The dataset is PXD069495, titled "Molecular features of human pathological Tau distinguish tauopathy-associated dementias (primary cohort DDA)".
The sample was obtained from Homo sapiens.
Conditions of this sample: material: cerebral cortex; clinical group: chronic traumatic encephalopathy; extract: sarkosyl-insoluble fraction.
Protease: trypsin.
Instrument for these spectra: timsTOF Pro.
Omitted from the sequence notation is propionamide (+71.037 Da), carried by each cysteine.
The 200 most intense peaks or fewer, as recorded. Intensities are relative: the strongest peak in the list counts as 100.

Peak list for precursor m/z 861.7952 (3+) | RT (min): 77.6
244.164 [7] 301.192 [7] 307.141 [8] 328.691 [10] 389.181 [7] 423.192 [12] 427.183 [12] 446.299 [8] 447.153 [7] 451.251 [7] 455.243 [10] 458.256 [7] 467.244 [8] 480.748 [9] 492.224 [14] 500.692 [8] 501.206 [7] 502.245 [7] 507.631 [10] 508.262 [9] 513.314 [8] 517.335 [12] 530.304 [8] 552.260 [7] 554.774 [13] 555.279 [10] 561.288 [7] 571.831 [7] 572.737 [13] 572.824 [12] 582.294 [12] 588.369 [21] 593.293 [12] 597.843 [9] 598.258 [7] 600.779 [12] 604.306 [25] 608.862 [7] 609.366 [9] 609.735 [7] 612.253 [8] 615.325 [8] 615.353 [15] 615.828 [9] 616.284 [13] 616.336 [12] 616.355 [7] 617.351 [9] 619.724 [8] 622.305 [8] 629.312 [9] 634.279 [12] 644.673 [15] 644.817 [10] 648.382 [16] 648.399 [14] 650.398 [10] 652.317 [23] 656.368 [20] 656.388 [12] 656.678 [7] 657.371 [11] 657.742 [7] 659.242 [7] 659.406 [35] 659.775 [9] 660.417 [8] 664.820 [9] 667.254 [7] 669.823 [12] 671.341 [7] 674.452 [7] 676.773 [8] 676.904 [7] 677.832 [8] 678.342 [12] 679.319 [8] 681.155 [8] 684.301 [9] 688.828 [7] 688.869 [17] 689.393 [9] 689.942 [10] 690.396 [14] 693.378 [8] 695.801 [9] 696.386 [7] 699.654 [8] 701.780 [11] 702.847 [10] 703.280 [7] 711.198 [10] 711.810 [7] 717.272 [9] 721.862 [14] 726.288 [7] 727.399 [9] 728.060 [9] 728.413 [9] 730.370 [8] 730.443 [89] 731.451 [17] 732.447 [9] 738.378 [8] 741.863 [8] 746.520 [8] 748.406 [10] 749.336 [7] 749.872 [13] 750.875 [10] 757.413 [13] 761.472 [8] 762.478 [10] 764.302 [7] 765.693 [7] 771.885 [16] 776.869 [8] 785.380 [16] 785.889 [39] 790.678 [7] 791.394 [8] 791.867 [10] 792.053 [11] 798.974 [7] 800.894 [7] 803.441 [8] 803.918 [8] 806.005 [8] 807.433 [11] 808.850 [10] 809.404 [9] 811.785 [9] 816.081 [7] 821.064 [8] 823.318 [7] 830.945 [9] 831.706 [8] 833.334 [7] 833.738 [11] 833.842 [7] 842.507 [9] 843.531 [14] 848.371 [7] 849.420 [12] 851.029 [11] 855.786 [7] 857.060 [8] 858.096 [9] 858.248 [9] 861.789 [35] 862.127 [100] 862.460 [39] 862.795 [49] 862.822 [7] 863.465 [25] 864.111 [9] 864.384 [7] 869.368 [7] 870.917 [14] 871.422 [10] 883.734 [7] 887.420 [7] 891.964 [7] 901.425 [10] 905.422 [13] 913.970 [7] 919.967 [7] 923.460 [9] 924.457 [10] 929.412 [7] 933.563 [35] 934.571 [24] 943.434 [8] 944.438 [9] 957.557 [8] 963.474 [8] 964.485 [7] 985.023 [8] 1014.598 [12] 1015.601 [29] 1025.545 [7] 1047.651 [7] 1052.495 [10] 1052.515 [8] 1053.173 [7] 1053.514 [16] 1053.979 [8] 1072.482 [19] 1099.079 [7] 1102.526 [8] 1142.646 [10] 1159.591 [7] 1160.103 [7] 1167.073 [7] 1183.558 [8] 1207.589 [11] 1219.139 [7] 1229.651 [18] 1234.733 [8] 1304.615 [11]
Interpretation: TKEQAS(+27.99)HLGGAVFSGAGNIAAATGLVK - 10% or (+27.99)-TKEQASHLGGAVFSGAGNIAAATGLVK - 10% or T(+27.99)KEQASHLGGAVFSGAGNIAAATGLVK - 5%
The doubt is over which residue is modified.
Ion assignments for the first candidate:
517.335: y_5
588.369: y_6
659.406: y_7
730.443: y_8
843.531: y_9
957.557: y_10
1014.598: y_11
1142.646: y_13
571.831: y_13++
615.353: y_14++
688.869: y_15++
830.945: y_19++
923.460: b_8
554.774: b_11++
1207.589: b_12
604.306: b_12++
677.832: b_13++
749.872: b_15++
785.380: b_16++
870.917: b_18++
1219.139: b_26++
776.869: b_16-NH3++
855.786: precursor-H2O+++
861.789: precursor+++
555.279: b_11++ isotope
731.451: y_8 isotope
862.127: precursor+++ isotope
862.460: precursor+++ 2nd isotope
862.795: precursor+++ 3rd isotope
871.422: b_18++ isotope
924.457: b_8 isotope